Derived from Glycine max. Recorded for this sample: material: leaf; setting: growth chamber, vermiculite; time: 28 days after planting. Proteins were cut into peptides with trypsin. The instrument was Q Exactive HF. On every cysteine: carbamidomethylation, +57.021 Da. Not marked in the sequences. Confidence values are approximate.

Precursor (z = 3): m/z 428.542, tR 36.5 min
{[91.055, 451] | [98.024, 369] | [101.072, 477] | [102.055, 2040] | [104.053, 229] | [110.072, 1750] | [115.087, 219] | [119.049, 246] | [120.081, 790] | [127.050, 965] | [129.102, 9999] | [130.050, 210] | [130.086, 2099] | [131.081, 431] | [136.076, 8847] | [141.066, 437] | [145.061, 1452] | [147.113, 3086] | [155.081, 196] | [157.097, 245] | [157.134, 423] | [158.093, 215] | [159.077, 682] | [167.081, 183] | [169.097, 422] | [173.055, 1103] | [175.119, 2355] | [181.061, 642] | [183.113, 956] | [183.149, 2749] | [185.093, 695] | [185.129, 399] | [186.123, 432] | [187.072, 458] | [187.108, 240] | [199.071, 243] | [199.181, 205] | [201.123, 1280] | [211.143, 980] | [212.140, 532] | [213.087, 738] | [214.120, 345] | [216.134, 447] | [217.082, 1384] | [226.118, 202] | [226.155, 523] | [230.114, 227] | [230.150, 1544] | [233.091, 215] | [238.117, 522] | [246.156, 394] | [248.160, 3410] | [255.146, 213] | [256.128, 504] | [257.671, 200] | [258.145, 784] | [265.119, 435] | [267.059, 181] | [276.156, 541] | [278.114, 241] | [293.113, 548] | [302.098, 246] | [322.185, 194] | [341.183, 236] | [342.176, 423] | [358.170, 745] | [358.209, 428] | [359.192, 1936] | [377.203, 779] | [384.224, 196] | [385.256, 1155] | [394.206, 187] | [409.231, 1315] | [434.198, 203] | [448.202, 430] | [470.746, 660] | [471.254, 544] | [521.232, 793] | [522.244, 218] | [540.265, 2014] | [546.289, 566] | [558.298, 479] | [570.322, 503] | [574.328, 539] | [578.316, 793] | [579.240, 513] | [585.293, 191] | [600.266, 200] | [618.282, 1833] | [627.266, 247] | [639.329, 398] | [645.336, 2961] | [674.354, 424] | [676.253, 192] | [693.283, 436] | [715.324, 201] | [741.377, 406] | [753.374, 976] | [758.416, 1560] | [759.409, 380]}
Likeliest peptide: DGETKNVYETK (0.99)
Mods: none
Elemental formula: C54H86N14O22
Calculated mass: 1282.6041 Da
Explained intensity: 45%
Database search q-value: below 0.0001
Ions assigned:
mz,ion
129.10,y1-H2O
136.08,imm Y
248.16,y2
147.11,y1
130.09,y1-NH3
102.06,imm E
540.27,y4
359.19,y3-H2O
230.15,y2-H2O
145.06,a2
173.06,b2
753.37,y6
377.20,y3
639.33,y5
627.27,b6-H2O
302.10,b3
Likely also present: VSKPSAPPSSGDR (3+, m/z 428.89): y1 175.12, b2 187.11, y4 434.20, y5 521.23, b6 570.32, y6 618.28